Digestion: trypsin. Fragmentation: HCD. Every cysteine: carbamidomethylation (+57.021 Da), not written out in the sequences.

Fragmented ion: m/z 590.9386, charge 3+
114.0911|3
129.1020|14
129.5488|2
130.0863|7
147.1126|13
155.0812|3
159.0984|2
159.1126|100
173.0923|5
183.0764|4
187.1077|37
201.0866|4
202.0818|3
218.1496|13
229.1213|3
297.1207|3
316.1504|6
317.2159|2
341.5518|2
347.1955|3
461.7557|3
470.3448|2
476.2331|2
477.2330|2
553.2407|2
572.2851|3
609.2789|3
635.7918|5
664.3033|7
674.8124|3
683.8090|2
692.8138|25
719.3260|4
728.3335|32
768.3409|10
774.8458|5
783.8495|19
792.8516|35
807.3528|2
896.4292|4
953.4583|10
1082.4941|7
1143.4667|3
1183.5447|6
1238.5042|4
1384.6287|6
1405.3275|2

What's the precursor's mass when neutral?
1769.794 Da, calculated as (m/z − 1.00728) × 3.

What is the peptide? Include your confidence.
SVEAGGSTEGKYEEEAK
Assignment confidence: firm, 99%

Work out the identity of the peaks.
147.1126 y(1)
218.1496 y(2)
347.1955 y(3)
476.2331 y(4)
768.3409 y(6)
896.4292 y(7)
953.4583 y(8)
477.2330 y(8)^2
1082.4941 y(9)
1183.5447 y(10)
635.7918 y(11)^2
664.3033 y(12)^2
1384.6287 y(13)
692.8138 y(13)^2
728.3335 y(14)^2
792.8516 y(15)^2
187.1077 b(2)
316.1504 b(3)
129.1020 y(1)-H2O
130.0863 y(1)-NH3
683.8090 y(13)-H2O^2
719.3260 y(14)-H2O^2
783.8495 y(15)-H2O^2
159.1126 a(2)
173.0923 internal EA-CO
183.0764 internal EA-H2O
201.0866 internal EA
202.0818 internal GGS

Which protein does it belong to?
Solute carrier family 23 member 2 (Slc23a2, Q9EPR4, Mus musculus), residues 12 to 28.

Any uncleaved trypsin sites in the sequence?
Count: 1. Location: after K11.

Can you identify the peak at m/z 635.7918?
m/z 635.7918 is identified as y(11)^2, representing the last 11 residues (STEGKYEEEAK), charge 2+.